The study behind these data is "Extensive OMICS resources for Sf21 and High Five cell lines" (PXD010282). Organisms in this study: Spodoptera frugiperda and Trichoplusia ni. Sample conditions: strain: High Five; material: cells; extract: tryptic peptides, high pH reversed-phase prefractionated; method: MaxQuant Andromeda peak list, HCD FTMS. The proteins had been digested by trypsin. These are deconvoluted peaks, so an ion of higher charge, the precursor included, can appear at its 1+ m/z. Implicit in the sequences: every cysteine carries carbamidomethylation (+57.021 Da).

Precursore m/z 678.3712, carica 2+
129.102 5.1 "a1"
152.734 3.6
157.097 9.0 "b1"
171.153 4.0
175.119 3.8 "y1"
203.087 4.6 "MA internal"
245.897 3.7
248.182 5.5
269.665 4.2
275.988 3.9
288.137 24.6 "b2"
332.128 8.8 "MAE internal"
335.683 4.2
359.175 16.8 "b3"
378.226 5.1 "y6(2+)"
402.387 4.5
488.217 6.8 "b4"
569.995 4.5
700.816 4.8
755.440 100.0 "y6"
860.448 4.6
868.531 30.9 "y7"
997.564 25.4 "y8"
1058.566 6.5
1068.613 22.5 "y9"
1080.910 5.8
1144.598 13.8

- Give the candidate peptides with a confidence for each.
  1) [Carbamyl]-LMAELPELLQR (high)

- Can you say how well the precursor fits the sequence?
  The theoretical value, m/z 678.3712, yields a relative error of 0.0 ppm.

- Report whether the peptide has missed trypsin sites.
  No missed cleavages.